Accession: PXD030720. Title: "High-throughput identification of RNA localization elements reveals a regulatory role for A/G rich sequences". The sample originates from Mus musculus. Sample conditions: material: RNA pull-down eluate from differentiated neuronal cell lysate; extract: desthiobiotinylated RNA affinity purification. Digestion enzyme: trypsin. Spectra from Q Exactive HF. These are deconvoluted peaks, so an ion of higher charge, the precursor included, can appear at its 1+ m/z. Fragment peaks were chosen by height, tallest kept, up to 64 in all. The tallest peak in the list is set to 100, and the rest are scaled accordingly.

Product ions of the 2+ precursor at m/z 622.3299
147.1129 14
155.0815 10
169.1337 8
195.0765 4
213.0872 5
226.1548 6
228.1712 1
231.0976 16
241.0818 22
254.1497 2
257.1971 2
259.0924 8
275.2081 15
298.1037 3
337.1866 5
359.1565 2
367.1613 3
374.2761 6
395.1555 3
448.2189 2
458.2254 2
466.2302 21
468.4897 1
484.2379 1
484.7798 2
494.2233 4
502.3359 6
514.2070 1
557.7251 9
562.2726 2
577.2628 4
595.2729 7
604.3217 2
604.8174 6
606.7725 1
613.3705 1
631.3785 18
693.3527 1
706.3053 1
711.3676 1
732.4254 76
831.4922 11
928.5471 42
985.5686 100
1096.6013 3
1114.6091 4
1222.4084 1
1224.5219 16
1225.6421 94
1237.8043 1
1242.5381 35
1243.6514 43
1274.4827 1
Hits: {"EEGPVTEQVKK": "99%"}
Theoretical neutral mass: 1242.6456 Da
Intensity explained: 64%
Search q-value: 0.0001
Protein match: Ataxin-2-like protein (Atxn2l, Q7TQH0)
Protein positions: 649-659
Taxon: Mus musculus
Stretches of unproven order: none
What each peak is:
147.1129: y1
275.2081: y2
374.2761: y3
502.3359: y4
631.3785: y5
732.4254: y6
831.4922: y7
928.5471: y8
985.5686: y9
1114.6091: y10
259.0924: b2
257.1971: y2-H2O
613.3705: y5-H2O
484.7798: y9-NH3 2+
1096.6013: y10-H2O
241.0818: b2-H2O
298.1037: b3-H2O
395.1555: b4-H2O
494.2233: b5-H2O
595.2729: b6-H2O
231.0976: a2
1243.6514: precursor
155.0815: internal GP
228.1712: internal VK
254.1497: internal GPV
359.1565: internal TEQ
458.2254: internal VTEQ